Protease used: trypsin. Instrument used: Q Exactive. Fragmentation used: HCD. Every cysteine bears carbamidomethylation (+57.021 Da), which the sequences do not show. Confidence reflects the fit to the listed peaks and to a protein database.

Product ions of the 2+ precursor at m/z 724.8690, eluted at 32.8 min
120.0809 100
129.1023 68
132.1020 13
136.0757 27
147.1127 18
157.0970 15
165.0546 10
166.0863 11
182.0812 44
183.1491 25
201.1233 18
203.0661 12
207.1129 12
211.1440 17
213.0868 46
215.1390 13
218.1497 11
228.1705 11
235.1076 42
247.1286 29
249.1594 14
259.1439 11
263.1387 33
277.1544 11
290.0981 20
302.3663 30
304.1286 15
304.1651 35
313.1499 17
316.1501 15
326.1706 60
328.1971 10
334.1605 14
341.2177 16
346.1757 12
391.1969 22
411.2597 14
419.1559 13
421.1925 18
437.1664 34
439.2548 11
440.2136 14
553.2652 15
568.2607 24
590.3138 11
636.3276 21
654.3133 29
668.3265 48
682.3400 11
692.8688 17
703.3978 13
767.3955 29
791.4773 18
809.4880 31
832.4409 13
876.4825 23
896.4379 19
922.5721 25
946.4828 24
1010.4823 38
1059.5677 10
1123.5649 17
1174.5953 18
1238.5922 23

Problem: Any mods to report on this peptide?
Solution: Yes, it is modified: oxidation on M10.

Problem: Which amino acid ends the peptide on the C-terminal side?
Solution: K (lysine).

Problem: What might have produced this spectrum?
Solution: LPDLNELTSM[Oxidation]TAK (confident)

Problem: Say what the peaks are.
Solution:
m/z 147.1127: y1 +K
m/z 218.1497: y2 +A
m/z 553.2652: y5 +SM[Oxidation]T
m/z 654.3133: y6 +T
m/z 767.3955: y7 +L
m/z 896.4379: y8 +E
m/z 1010.4823: y9 +N
m/z 1123.5649: y10 +L
m/z 1238.5922: y11 +D
m/z 668.3265: y12++ +P
m/z 211.1440: b2 +LP
m/z 326.1706: b3 +D
m/z 439.2548: b4 +L
m/z 682.3400: b6 +NE
m/z 129.1023: y1-H2O
m/z 201.1233: y2-NH3
m/z 590.3138: y6-CH4SO
m/z 703.3978: y7-CH4SO
m/z 832.4409: y8-CH4SO
m/z 440.2136: y8-NH3++
m/z 946.4828: y9-CH4SO
m/z 1059.5677: y10-CH4SO
m/z 1174.5953: y11-CH4SO
m/z 636.3276: y12-CH4SO++
m/z 183.1491: a2
m/z 411.2597: a4
m/z 692.8688: precursor-CH4SO++
m/z 437.1664: internal TSM[Oxidation]T

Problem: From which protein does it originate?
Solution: Uncharacterized protein (C3928_04970, A0A2S6F1S8), residues 8 to 20 (not unique: other genes encoding it, 3).